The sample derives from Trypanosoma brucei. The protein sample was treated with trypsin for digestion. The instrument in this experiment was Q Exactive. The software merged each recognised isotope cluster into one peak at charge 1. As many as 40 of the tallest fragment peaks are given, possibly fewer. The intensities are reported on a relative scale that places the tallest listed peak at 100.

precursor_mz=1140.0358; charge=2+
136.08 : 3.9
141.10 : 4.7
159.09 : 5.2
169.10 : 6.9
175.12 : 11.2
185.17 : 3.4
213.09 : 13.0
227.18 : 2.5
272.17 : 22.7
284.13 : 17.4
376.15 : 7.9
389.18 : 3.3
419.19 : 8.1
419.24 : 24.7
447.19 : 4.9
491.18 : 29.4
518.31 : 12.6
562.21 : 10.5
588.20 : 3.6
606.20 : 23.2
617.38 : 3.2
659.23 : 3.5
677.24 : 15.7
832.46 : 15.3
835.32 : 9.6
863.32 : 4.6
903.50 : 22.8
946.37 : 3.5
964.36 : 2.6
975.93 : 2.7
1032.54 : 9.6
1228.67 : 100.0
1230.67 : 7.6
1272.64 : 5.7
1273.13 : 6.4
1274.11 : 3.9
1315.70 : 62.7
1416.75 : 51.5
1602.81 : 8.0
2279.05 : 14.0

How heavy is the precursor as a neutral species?
2278.057 Da, i.e. (m/z − 1.00728) × 2.

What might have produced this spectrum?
{"APDYDDWTSPVEASQVVFPR": 0.99}

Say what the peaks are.
* 1228.67 = y11
* 1315.70 = y12
* 1416.75 = y13
* 491.18 = internal PDYD
* 419.24 = y3
* 606.20 = internal PDYDD
* 903.50 = y8
* 272.17 = y2
* 284.13 = b3
* 677.24 = b6
* 832.46 = y7
* 2279.05 = prec
* 213.09 = internal PD
* 518.31 = y4
* 175.12 = y1
* 562.21 = b5
* 835.32 = a7
* 1032.54 = y9
* 419.19 = a4
* 1602.81 = y14
* 376.15 = internal PDY
* 169.10 = b2
* 159.09 = imm(W)
* 447.19 = b4
* 141.10 = a2
* 863.32 = b7
* 136.08 = imm(Y)
* 946.37 = b8-H2O
* 659.23 = b6-H2O
* 617.38 = y5
* 964.36 = b8